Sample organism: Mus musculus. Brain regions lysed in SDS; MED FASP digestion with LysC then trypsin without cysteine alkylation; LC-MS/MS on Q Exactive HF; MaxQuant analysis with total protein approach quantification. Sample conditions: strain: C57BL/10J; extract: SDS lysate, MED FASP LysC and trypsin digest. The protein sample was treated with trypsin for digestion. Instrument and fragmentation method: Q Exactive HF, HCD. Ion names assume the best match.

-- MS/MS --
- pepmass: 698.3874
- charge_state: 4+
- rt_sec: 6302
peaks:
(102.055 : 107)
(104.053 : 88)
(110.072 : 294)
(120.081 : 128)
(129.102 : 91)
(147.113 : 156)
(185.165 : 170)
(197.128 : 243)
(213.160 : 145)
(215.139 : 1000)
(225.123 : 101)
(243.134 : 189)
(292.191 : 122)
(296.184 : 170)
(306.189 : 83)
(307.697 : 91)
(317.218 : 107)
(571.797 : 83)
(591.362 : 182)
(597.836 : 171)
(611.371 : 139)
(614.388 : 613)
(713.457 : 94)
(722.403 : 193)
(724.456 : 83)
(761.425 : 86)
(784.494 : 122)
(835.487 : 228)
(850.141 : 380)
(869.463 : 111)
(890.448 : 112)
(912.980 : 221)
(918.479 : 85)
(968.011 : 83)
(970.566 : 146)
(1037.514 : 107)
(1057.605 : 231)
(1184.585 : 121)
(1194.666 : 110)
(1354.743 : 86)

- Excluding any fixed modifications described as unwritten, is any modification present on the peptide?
  No, nothing to report.

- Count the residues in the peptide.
  Number of residues: 25.

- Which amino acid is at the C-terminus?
  K, that is, lysine.

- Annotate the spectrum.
  - 147.113: y1 +K
- 317.218: y3 +GL
- 614.388: y6 +PSL
- 307.697: y6(2+)
- 713.457: y7 +V
- 784.494: y8 +A
- 970.566: y9 +W
- 1057.605: y10 +S
- 1194.666: y11 +H
- 597.836: y11(2+)
- 761.425: y14(2+) +DVL
- 869.463: y16(2+) +SE
- 912.980: y17(2+) +S
- 850.141: y23(3+)
- 243.134: b2 +EL
- 129.102: y1-18
- 225.123: b2-18
- 591.362: b5-18
- 296.184: b5-18(2+)
- 722.403: b6-18
- 835.487: b7-18
- 102.055: a1
- 215.139: a2
- 185.165: internal-VL-28
- 197.128: internal-VP
- 213.160: internal-VL
- 611.371: internal-PIRML
- 724.456: internal-PIRMLI
- 104.053: immonium M
- 110.072: immonium H

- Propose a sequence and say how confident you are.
  ELPIRMLISSEDVLHSWAVPSLGLK
Confidence in the match: very strong, 99%

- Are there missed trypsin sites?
  1: after R5.

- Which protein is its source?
  Cytochrome c oxidase subunit 2 (Mtco2, P00405), residues 147 to 171; the same sequence is also encoded elsewhere (other genes: 1).

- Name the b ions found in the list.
  b2.